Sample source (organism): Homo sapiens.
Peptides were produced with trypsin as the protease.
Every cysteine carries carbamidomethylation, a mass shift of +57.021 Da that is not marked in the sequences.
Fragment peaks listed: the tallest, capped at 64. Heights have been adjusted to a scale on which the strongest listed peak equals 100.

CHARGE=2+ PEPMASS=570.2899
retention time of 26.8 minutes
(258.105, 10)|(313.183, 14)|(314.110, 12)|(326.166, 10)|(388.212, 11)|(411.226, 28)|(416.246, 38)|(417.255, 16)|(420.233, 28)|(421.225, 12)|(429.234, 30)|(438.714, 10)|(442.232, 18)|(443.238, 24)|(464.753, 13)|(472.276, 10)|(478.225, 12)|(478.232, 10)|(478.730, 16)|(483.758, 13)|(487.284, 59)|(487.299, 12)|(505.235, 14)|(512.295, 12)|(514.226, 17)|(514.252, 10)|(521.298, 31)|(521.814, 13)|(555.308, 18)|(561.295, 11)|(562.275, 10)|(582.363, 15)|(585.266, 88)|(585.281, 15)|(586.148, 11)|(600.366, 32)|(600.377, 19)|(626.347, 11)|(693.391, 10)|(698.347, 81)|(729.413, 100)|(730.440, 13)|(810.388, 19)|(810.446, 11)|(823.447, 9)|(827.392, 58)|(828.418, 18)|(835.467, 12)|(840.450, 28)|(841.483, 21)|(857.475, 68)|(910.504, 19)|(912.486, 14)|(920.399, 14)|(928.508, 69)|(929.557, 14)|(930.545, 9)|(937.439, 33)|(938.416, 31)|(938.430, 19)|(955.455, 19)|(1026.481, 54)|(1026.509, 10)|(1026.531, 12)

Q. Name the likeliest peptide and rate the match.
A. IAQEIASLS[Phospho]K, highly likely, 95%

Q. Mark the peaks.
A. y7-H3PO4+ = 729.413 | y5+ = 585.266 | y6+ = 698.347 | y9-H3PO4+ = 928.508 | y8-H3PO4+ = 857.475 | y5-H3PO4+ = 487.284 | y7+ = 827.392 | y9+ = 1026.481 | y4-H3PO4+ = 416.246 | y8-H2O+ = 937.439 | precursor-H3PO4++ = 521.298 | y8-H3PO4++ = 429.234 | y8+ = 955.455 | y6-H3PO4+ = 600.377 | y8-NH3+ = 938.430 | b4+ = 442.232 | b5+ = 555.308 | y4+ = 514.226 | y9-NH3++ = 505.235 | b3+ = 313.183 | y9-H3PO4++ = 464.753 | y2+ = 314.110 | precursor-H2O++ = 561.295 | b6+ = 626.347 | y8++ = 478.232

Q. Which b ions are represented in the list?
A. b3, b4, b5 and b6.